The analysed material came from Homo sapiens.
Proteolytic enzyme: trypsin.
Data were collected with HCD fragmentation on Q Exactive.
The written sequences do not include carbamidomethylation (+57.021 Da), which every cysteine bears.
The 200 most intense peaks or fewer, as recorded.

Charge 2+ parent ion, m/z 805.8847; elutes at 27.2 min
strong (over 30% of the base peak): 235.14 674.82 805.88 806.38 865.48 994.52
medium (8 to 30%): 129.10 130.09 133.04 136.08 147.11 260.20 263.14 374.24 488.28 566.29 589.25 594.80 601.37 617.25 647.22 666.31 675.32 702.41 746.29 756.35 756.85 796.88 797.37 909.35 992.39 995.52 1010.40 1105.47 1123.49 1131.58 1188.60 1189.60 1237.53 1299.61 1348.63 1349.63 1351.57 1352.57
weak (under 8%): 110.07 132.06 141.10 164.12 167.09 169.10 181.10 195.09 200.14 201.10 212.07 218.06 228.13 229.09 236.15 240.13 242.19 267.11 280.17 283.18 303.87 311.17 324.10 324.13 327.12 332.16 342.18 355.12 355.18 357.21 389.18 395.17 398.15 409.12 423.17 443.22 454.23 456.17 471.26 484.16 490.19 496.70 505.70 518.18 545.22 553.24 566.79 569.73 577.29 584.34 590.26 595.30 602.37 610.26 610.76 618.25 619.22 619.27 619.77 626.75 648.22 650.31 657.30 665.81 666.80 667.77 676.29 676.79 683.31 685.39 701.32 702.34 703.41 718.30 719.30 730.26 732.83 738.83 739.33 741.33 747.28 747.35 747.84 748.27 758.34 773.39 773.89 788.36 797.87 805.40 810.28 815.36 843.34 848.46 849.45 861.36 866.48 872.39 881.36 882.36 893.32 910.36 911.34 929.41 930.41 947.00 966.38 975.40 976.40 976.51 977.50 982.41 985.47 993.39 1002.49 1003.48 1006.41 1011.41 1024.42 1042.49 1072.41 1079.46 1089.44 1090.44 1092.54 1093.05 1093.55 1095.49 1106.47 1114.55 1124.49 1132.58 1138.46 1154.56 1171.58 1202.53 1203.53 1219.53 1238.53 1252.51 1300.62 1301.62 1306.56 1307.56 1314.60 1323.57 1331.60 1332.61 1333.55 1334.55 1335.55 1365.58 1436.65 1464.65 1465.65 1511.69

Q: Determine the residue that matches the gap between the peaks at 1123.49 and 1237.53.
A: The spacing comes out at 114.04. That corresponds to asparagine (N), residue mass 114.04.

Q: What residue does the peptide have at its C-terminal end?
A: The residue is lysine (K).

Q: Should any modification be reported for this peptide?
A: Modifications to report: none.

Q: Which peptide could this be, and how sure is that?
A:
  VYCGHEYTINNLK, 99%

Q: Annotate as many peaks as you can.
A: 110.07 is imm. H, 129.10 is y1-H2O, 130.09 is y1-NH3, 133.04 is imm. C(cam), 136.08 is imm. Y, 147.11 is y1, 167.09 is GH-CO internal, 195.09 is GH internal, 200.14 is IN-CO internal, 201.10 is NN-CO internal, 218.06 is CG internal, 228.13 is IN internal, 229.09 is NN internal, 235.14 is a2, 236.15 is a2 M+1, 242.19 is y2-H2O, 260.20 is y2, 263.14 is b2, 267.11 is HE internal, 324.10 is YC internal, 324.13 is GHE internal, 342.18 is INN internal, 355.12 is CGH internal, 357.21 is y3-NH3, 374.24 is y3, 395.17 is a3, 423.17 is b3, 443.22 is TINN internal, 471.26 is y4-NH3, 484.16 is CGHE internal, 488.28 is y4, 496.70 is b8-H2O++, 505.70 is b8++, 518.18 is YCGH internal, 553.24 is b9-H2O++, 566.29 is y9++, 566.79 is y9++ M+1, 584.34 is y5-NH3, 589.25 is a5, 590.26 is a5 M+1, 594.80 is y10++, 595.30 is y10++ M+1, 601.37 is y5, 602.37 is y5 M+1, 610.26 is b10-H2O++, 610.76 is b10-NH3++, 617.25 is b5, 618.25 is b5 M+1, 619.27 is b10++, 665.81 is y11-H2O++, 666.31 is y11-NH3++, 666.80 is y11-NH3++ M+1, 667.77 is b11-NH3++, 674.82 is y11++, 675.32 is y11++ M+1, 676.29 is b11++, 676.79 is b11++ M+1, 685.39 is y6-NH3, 702.41 is y6, 703.41 is y6 M+1, 718.30 is a6, 719.30 is a6 M+1, 732.83 is b12++, 746.29 is b6, 747.84 is y12-NH3++, 756.35 is y12++, 756.85 is y12++ M+1, 796.88 is precursor-H2O++, 797.37 is precursor-NH3++, 797.87 is precursor-NH3++ M+1, 805.88 is precursor++, 806.38 is precursor++ M+1, 848.46 is y7-NH3, 849.45 is y7-NH3 M+1, 865.48 is y7, 866.48 is y7 M+1, 881.36 is a7, 882.36 is a7 M+1, 909.35 is b7, 910.36 is b7 M+1, 976.51 is y8-H2O, 982.41 is a8, 992.39 is b8-H2O, 993.39 is b8-H2O M+1, 994.52 is y8, 995.52 is y8 M+1, 1010.40 is b8, 1011.41 is b8 M+1, 1095.49 is a9, 1105.47 is b9-H2O, 1106.47 is b9-H2O M+1, 1114.55 is y9-NH3, 1123.49 is b9, 1124.49 is b9 M+1, 1131.58 is y9, 1132.58 is y9 M+1, 1171.58 is y10-NH3, 1188.60 is y10, 1189.60 is y10 M+1, 1219.53 is b10-H2O, 1237.53 is b10, 1238.53 is b10 M+1, 1323.57 is a11, 1331.60 is y11-NH3, 1332.61 is y11-NH3 M+1, 1333.55 is b11-H2O, 1334.55 is b11-NH3, 1335.55 is b11-NH3 M+1, 1348.63 is y11, 1349.63 is y11 M+1, 1351.57 is b11, 1352.57 is b11 M+1, 1464.65 is b12, 1465.65 is b12 M+1, 1511.69 is y12

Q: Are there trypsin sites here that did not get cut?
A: Missed cleavages: none.

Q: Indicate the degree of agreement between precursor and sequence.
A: theoretical_mz=805.8852; error=-0.6 ppm.